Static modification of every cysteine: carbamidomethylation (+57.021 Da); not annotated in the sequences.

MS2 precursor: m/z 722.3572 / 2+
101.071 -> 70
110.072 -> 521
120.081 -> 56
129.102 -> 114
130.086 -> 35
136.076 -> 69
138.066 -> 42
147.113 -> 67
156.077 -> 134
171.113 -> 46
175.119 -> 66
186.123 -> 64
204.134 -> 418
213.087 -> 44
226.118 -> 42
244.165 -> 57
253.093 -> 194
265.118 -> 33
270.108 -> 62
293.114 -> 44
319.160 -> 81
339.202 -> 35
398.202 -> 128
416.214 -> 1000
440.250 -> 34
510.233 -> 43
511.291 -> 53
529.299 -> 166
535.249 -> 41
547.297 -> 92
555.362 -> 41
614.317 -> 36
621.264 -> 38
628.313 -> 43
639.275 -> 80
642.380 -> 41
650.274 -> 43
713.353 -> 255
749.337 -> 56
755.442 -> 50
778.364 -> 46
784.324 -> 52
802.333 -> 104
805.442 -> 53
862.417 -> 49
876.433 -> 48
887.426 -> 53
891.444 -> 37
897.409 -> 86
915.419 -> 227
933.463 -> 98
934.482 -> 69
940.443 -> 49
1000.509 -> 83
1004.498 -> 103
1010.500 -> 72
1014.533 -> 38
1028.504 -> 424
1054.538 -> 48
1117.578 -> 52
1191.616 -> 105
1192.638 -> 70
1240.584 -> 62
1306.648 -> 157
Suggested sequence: HN(deam)GSLEYLLPDGK - 99%
PTMs: deamidation on N2 | Calculated monoisotopic mass: 1442.7042 Da | Mass error: -3.0 ppm | Bonds covered: 10 of 12 | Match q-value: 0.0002 | Measured neutral mass: 1442.700 Da
Annotated peaks:
mz,ion
416.214,y4
110.072,immonium H
1028.504,b9
204.134,y2
713.353,precursor-H2O^2
915.419,b8
253.093,b2
529.299,y5
1306.648,y12
398.202,y4-H2O
129.102,y1-H2O
1191.616,y11
802.333,b7
897.409,b8-H2O
1000.509,a9
319.160,y3
639.275,b6
1010.500,b9-H2O
934.482,y8
136.076,immonium Y
147.113,y1
186.123,y2-H2O
1240.584,b11
270.108,internal PDG
511.291,y5-H2O
887.426,a8
805.442,y7
1117.578,y10-NH3
784.324,b7-H2O
213.087,internal PD
293.114,internal EY
510.233,b5
642.380,y6
621.264,b6-H2O
130.086,y1-NH3
265.118,internal EY-CO

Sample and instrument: Sample details: organism: Synechococcus; treatment: uninfected. Proteolysis: trypsin. Fragmentation by HCD; spectra measured on Q Exactive.